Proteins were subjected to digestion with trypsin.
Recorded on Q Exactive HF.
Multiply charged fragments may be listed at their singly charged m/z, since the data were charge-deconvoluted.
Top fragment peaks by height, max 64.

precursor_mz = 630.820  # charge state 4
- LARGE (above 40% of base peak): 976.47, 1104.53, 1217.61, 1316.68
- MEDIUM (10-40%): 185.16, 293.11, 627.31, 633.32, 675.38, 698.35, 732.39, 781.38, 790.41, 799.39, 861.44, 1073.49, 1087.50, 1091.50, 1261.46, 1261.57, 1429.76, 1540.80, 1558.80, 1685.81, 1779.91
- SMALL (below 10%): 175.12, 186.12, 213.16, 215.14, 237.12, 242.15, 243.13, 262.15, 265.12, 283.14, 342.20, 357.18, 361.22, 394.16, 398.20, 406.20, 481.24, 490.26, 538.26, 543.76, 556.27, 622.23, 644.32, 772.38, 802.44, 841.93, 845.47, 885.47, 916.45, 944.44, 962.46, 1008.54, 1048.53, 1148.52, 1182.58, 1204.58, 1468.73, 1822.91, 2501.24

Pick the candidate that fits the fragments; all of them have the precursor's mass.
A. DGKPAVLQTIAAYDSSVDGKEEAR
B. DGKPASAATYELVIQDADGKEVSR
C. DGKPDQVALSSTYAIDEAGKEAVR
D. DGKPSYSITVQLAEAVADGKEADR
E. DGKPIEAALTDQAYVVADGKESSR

DGKPASAATYELVIQDADGKEVSR, option B. How many b and y ions match? 3 for A, 22 for B, 3 for C, 3 for D and 3 for E.

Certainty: 0.99
Peaks accounted for:
* 175.12 = y1
* 262.15 = y2
* 361.22 = y3
* 490.26 = y4
* 675.38 = y6
* 790.41 = y7
* 861.44 = y8
* 976.47 = y9
* 1104.53 = y10
* 1217.61 = y11
* 1316.68 = y12
* 1429.76 = y13
* 1558.80 = y14
* 1822.91 = y16
* 398.20 = b4
* 556.27 = b6
* 627.31 = b7
* 698.35 = b8
* 799.39 = b9
* 962.46 = b10
* 1091.50 = b11
* 1204.58 = b12
* 237.12 = y4-17^2
* 1087.50 = y10-17
* 543.76 = y10-18^2
* 1540.80 = y14-18
* 283.14 = b3-18
* 538.26 = b6-18
* 781.38 = b9-18
* 944.44 = b10-18
* 1073.49 = b11-18
* 185.16 = int(LV-28)
* 186.12 = int(GK)
* 213.16 = int(LV)
* 215.14 = int(EL-28)
* 242.15 = int(IQ)
* 243.13 = int(EL)
* 265.12 = int(TY)
* 293.11 = int(YE)
* 342.20 = int(ELV)
* 357.18 = int(IQD)
* 394.16 = int(TYE)
* 406.20 = int(YEL)